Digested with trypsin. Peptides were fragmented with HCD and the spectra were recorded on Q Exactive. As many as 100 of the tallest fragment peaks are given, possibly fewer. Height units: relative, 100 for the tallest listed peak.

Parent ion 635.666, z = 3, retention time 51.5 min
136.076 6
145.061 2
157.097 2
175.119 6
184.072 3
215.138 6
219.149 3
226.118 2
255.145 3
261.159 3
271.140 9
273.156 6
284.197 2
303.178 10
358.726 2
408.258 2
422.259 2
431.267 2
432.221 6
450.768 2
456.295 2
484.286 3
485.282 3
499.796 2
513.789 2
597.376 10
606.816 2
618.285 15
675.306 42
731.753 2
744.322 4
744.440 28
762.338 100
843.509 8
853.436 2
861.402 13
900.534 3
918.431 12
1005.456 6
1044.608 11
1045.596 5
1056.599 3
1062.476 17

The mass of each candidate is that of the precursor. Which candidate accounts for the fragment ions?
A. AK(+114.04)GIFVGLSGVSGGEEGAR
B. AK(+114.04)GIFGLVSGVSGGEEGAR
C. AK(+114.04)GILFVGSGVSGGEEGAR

C

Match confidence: secure, 99%
Annotation: 175.12 = y1, 303.18 = y3, 432.22 = y4, 618.29 = y6, 675.31 = y7, 762.34 = y8, 861.40 = y9, 918.43 = y10, 1005.46 = y11, 1062.48 = y12, 484.29 = b4, 597.38 = b5, 744.44 = b6, 843.51 = b7, 422.26 = b7^2+, 900.53 = b8, 450.77 = b8^2+, 744.32 = y8-18, 485.28 = b9-18^2+, 513.79 = b10-18^2+, 456.30 = a4, 145.06 = GS internal, 157.10 = VG internal, 261.16 = LF internal, 284.20 = GIL internal, 431.27 = GILF internal